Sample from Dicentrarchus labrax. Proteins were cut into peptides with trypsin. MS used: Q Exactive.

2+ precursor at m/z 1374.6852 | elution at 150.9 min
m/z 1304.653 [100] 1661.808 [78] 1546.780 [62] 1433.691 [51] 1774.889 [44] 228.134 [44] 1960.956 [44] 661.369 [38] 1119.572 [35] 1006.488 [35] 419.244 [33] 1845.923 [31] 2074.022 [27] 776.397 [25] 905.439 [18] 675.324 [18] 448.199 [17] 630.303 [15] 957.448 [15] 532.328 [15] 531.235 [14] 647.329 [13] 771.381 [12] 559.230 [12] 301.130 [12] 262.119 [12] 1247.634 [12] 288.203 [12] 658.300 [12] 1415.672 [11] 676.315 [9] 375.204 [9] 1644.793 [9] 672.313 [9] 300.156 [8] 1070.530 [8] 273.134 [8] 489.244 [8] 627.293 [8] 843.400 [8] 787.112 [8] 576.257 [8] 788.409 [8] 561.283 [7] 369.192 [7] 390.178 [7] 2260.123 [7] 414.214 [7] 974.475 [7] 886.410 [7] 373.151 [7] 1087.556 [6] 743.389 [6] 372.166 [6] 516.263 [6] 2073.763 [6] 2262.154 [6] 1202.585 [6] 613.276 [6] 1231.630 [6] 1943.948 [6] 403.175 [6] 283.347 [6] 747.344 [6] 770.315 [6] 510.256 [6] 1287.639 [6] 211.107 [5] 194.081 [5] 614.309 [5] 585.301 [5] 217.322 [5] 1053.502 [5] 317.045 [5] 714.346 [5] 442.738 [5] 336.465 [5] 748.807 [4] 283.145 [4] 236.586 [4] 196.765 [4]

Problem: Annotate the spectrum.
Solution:
288.203  y2
419.244  y3
532.328  y4
661.369  y5
776.397  y6
905.439  y7
1006.488  y8
1119.572  y9
1247.634  y10
1304.653  y11
1433.691  y12
1546.780  y13
1661.808  y14
1774.889  y15
1845.923  y16
1960.956  y17
2074.022  y18
2260.123  y19
228.134  b2
375.204  b3
489.244  b4
675.324  b5
788.409  b6
974.475  b8
1087.556  b9
1202.585  b10
1415.672  y12-H2O
1644.793  y14-NH3
211.107  b2-NH3
658.300  b5-NH3
771.381  b6-NH3
886.410  b7-NH3
957.448  b8-NH3
1070.530  b9-NH3
647.329  a5
262.119  internal-FN
273.134  internal-NW-CO
300.156  internal-LDA
301.130  internal-NW
390.178  internal-QFN
414.214  internal-NWL
448.199  internal-FNW
561.283  internal-FNWL
576.257  internal-QFNW

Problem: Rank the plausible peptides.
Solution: VQFNWLDALDLEGQLTEDEIMIR
ID confidence: 99%
Competing matches: none found